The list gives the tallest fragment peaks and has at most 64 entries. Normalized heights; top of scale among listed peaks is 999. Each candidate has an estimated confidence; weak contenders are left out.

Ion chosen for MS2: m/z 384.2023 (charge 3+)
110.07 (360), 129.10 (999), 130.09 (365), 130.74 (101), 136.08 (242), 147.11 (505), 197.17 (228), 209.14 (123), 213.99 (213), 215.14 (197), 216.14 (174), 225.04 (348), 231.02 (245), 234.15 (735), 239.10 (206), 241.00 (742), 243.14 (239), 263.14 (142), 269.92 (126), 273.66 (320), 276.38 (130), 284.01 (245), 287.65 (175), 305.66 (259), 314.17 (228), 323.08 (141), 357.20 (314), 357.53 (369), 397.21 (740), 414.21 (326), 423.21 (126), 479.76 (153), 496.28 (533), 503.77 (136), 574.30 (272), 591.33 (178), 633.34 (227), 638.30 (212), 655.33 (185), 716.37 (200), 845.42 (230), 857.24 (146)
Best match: KLEM(+15.99)HVYSK
Conf.: 99%
Theoretical neutral mass: 1149.5852 Da
Protein: Cleavage and polyadenylation specificity factor subunit 3 (CPSF3, Q9UKF6)
Residues: 604-612
Neutral mass: 1149.585 Da
Residues the ladder does not order: K1-M4
What each peak is: 129.10 -> y1-18; 397.21 -> y3; 234.15 -> y2; 496.28 -> y4; 147.11 -> y1; 130.09 -> y1-17; 110.07 -> imm H; 136.08 -> imm Y; 845.42 -> y7-64; 633.34 -> y5; 638.30 -> b5-17; 716.37 -> y6-64; 655.33 -> b5; 591.33 -> b5-64; 216.14 -> y2-18

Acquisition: Derived from Homo sapiens. Sample details: strain: HepG2; material: cell lysate; extract: biotinylated RNA probe streptavidin pull-down; fraction: gel band 04. The digest was prepared with trypsin. Acquisition instrument: Orbitrap Fusion Lumos.